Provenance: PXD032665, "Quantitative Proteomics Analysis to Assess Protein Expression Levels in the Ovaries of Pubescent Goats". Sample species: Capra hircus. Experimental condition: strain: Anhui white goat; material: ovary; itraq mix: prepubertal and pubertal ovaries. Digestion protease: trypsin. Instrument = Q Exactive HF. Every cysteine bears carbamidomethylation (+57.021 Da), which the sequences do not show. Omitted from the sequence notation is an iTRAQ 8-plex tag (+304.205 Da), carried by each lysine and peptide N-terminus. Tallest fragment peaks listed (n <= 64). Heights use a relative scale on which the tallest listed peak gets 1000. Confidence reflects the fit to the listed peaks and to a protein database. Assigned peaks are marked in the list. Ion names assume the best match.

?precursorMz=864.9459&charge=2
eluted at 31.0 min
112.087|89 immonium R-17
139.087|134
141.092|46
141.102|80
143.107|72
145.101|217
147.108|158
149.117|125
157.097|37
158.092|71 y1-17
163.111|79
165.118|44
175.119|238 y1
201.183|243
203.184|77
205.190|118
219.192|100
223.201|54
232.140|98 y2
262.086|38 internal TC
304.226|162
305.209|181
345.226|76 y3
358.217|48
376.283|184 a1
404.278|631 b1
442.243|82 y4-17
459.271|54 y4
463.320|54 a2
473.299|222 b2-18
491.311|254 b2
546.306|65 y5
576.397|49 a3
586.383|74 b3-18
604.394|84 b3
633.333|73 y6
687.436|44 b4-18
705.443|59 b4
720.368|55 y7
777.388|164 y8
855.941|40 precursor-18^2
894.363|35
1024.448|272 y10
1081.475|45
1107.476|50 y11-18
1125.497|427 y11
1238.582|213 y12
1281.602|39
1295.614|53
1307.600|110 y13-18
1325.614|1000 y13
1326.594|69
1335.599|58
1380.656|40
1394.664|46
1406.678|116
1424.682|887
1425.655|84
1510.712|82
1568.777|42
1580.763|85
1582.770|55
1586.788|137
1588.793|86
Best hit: VSITCSGSSSNIGR (0.99)
PTMs: only the fixed ones | Precursor mass error: -0.4 ppm | Intensity explained: 55% | Cleavages seen: 12 of 13 | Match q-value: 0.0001 | From protein: Ig-like domain-containing protein (A0A452E8D3) | Position in protein: 37-50 | Species: Capra hircus